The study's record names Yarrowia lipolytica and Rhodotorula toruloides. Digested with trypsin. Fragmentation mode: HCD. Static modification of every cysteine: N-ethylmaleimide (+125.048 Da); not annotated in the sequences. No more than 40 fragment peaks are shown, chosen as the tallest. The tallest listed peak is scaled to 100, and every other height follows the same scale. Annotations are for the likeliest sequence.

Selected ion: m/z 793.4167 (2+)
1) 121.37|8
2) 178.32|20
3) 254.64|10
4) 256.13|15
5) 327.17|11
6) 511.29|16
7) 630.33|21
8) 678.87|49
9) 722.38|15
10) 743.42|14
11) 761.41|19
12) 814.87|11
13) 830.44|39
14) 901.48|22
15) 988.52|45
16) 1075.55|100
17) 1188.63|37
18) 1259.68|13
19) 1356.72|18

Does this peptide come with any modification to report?
The answer is no.

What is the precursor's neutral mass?
From (m/z − 1.00728) × 2 we get 1584.819 Da.

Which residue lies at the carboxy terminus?
R = arginine.

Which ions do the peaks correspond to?
630.33 is y(5)+, 743.42 is y(6)+, 830.44 is y(7)+, 901.48 is y(8)+, 988.52 is y(9)+, 1075.55 is y(10)+, 1188.63 is y(11)+, 1259.68 is y(12)+, 1356.72 is y(13)+, 678.87 is y(13)++, 722.38 is y(14)++, 327.17 is b(4)+, 511.29 is b(6)+, 256.13 is int(ASP)

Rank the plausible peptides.
AASPALSSASLAQQQR, 99%

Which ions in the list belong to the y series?
y5, y6, y7, y8, y9, y10, y11, y12, y13 and y14.

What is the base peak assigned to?
At m/z 1075.55: y(10)+, corresponding to the last 10 residues (SSASLAQQQR), charge 1+.

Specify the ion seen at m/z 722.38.
m/z 722.38 is labelled y(14)++, which refers to the last 14 residues (SPALSSASLAQQQR), charge 2+.